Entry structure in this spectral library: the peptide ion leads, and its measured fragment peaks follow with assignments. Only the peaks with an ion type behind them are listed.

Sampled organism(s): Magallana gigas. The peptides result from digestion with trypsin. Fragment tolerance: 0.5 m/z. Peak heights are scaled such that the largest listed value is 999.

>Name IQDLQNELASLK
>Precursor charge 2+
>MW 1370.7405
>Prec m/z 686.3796
m/z  intensidad  asignación
242.18  118  b2
347.33  154  y3
357.28  173  b3
418.34  180  y4
531.44  314  y5
677.58  489  precursor-H2O 2+
774.50  286  y7
902.53  339  y8
1015.57  247  y9
1025.51  117  b9
1130.61  999  y10
1131.61  450  y10 isotope
END
ID confidence: confident

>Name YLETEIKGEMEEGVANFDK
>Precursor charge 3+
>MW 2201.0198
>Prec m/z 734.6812
m/z  intensidad  asignación
249.11  94  a2
277.19  76  b2
594.27  235  y5
662.37  93  b11 2+
750.36  223  y7
751.43  78  y7 isotope
783.99  235  y14 2+
848.57  122  y15 2+
879.41  122  y8
899.10  364  y16 2+
954.58  272  y17-H2O 2+
963.57  999  y17 2+
1028.59  128  b18 2+
END
ID confidence: confident